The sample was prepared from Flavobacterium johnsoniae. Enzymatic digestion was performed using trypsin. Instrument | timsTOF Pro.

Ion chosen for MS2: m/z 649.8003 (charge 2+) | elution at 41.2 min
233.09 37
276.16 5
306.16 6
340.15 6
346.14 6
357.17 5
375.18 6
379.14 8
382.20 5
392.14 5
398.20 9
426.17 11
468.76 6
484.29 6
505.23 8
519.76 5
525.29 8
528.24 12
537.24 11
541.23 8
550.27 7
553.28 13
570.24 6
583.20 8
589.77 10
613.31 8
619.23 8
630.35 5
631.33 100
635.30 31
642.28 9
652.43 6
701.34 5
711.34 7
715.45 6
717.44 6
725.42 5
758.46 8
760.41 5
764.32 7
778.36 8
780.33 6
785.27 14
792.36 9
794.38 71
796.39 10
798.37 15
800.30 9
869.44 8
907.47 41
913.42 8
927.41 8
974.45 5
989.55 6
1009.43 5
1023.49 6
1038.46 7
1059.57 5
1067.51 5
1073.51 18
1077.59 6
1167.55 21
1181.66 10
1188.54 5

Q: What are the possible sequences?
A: MEMLYPVEMR
Assignment confidence: almost certain, 99%

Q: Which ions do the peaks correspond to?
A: {"a2": 233.09, "y2": 306.16, "b3": 392.14, "y8++": 519.76, "EMLY internal": 537.24, "y5-H2O": 613.31, "y5": 631.33, "y6": 794.38, "y7": 907.47, "y9": 1167.55}

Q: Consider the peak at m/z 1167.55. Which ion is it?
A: m/z: 1167.55 | Ion: y9 | Description: the last 9 residues (EMLYPVEMR), charge 1+